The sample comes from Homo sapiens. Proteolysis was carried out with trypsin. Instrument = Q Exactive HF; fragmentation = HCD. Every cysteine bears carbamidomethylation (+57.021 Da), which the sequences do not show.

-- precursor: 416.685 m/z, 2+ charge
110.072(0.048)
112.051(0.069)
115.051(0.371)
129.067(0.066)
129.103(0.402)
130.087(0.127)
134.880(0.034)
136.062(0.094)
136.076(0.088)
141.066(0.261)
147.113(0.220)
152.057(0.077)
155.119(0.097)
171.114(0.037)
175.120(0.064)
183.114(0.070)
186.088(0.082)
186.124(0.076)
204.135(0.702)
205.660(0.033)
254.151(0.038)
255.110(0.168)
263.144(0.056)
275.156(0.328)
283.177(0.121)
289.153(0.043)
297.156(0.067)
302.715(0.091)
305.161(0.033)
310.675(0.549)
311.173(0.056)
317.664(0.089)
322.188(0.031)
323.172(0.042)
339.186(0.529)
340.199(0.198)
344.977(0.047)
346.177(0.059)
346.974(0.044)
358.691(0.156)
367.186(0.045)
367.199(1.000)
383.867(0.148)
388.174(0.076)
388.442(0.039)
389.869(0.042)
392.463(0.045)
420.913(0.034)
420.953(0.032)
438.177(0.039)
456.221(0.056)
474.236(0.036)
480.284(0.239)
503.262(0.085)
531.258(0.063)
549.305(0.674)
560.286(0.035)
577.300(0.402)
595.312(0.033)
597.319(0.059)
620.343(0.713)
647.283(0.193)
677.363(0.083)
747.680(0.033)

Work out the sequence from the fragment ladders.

The precursor's neutral mass is 831.355 Da, given m/z 416.685 and charge 2+.

Here is the y series, read from the C-terminus and starting from water plus a proton (19.018):
y1 147.113: +128.095 = K
y2 204.135: +57.022 = G
y3 367.199: +163.064 = Y
y4 480.284: +113.085 = L/I
y5 647.283: +166.999 = S(+79.97)
Spacing between the final y ion and MH+: 185.08 = a gap, perhaps A + N, or G + Q

b ladder (N-terminus first), start = proton (1.007):
b? 115.051: +114.044 = perhaps N, or G + G
b? 186.088: +71.037 = A

Partial sequence: [114.044]AS[+79.9663]LYGK. Read L as L or I.

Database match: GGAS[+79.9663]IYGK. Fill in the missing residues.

114.044 = GG (calculated 114.043)
Its calculated mass is 831.353 Da, and the precursor gives 831.355.

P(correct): 99%
Explained peaks:
147.113  y1
204.135  y2
367.199  y3
480.284  y4
647.283  y5
388.174  y7++
115.051  b2
186.088  b3
129.103  y1-H2O
130.087  y1-NH3
186.124  y2-H2O
549.305  y5-H3PO4
275.156  y5-H3PO4++
620.343  y6-H3PO4
310.675  y6-H3PO4++
677.363  y7-H3PO4
339.186  y7-H3PO4++
255.110  b4-H3PO4
531.258  b6-H3PO4
129.067  GA internal
136.076  Y immonium